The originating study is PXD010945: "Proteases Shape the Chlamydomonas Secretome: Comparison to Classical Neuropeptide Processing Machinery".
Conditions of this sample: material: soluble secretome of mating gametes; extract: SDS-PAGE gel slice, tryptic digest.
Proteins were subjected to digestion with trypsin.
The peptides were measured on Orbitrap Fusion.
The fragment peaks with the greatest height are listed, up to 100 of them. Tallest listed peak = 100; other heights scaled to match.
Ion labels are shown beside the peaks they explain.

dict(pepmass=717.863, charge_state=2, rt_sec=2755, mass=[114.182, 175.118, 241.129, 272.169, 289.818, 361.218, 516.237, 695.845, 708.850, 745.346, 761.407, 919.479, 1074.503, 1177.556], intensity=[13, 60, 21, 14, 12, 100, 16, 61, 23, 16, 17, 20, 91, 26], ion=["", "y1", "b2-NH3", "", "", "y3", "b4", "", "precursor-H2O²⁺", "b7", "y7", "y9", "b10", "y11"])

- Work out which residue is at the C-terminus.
  R (arginine).

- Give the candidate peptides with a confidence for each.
  TREESAALTDSVR - near certain

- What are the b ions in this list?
  b4, b7 and b10.

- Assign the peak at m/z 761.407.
  mz=761.407; ion=y7; description=the last 7 residues (ALTDSVR), charge 1+

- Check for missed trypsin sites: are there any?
  1 missed, following R2.